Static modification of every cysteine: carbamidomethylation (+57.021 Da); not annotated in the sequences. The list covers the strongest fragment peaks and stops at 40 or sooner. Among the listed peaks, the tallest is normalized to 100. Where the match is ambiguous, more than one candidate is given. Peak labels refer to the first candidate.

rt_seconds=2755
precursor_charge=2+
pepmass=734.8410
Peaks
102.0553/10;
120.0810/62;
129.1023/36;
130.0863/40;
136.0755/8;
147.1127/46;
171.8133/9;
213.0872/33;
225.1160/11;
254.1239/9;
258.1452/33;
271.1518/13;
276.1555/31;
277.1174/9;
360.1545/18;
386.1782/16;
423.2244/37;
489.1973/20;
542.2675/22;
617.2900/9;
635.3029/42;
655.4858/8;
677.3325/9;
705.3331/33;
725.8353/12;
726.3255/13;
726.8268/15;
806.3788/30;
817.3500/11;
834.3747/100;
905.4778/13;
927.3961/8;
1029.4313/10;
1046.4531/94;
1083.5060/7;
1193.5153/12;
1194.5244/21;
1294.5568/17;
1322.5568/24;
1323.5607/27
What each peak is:
147.1127  y1
276.1555  y2
423.2244  y3
635.3029  y5
1083.5060  y9
271.1518  b2
386.1782  b3
542.2675  b5
705.3331  b6
834.3747  b7
1046.4531  b9
1193.5153  b10
1322.5568  b11
129.1023  y1-H2O
130.0863  y1-NH3
258.1452  y2-H2O
617.2900  y5-H2O
254.1239  b2-NH3
817.3500  b7-NH3
1029.4313  b9-NH3
677.3325  a6
806.3788  a7
725.8353  precursor-H2O^2+
726.3255  precursor-NH3^2+
213.0872  int(PD)
277.1174  int(FE)
360.1545  int(PDF)
489.1973  int(EPDF)
102.0553  E immonium
120.0810  F immonium
136.0755  Y immonium
726.8268  precursor-NH3^2+ M+1
1323.5607  b11 M+1
Proposed sequence: NRDGVYEPDFEK
Est. probability: 0.99
Next best: none close
Modified residues: none | Elemental formula: C64H93N17O23 | Precursor mass error: +3.0 ppm | Order not fixed by the main ion series: N1-R2, G4-V5, P8-D9

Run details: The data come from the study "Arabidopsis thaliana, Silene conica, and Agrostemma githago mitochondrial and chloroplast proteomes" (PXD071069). Recorded for this sample: organism: Arabidopsis thaliana; strain: Col-0; material: purified chloroplasts from rosette leaves; time: about 9 weeks after sowing; medium: potting mix, short day (10 h light); extract: PreOmics iST lysis, S-trap tryptic digest. The digest was prepared with trypsin. Mass spectrometer Q Exactive HF, fragmentation HCD.